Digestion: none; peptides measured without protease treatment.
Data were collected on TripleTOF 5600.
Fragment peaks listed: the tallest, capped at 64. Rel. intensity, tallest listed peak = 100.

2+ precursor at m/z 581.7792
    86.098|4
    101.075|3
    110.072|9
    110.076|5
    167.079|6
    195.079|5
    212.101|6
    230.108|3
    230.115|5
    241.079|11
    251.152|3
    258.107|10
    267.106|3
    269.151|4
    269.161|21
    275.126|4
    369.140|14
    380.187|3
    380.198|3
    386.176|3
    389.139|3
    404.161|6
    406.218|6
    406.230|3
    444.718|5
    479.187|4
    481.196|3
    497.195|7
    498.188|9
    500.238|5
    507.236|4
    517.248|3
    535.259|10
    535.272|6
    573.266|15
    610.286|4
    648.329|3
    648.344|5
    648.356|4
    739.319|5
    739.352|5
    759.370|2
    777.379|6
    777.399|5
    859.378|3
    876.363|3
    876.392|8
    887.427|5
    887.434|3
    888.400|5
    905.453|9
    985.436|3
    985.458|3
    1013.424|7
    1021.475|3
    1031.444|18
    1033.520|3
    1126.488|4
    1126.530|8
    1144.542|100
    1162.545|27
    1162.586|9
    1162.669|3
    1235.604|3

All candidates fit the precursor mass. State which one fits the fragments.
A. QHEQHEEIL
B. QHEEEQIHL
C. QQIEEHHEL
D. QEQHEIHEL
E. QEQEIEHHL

Option E, QEQEIEHHL.

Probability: 99%
Fragment assignments: 269.161 (y_2), 406.218 (y_3), 535.259 (y_4), 648.344 (y_5), 777.379 (y_6), 905.453 (y_7), 258.107 (b_2), 1031.444 (b_8), 517.248 (y_4-H2O), 759.370 (y_6-H2O), 380.198 (y_6-H2O 2+), 887.434 (y_7-H2O), 444.718 (y_7-NH3 2+), 241.079 (b_2-NH3), 369.140 (b_3-NH3), 497.195 (b_4-H2O), 498.188 (b_4-NH3), 610.286 (b_5-H2O), 739.319 (b_6-H2O), 876.392 (b_7-H2O), 1013.424 (b_8-H2O), 230.115 (a_2), 573.266 (p-NH3 2+), 1162.545 (p), 267.106 (int(EH)), 275.126 (int(HH)), 86.098 (immonium L/I), 110.072 (immonium H)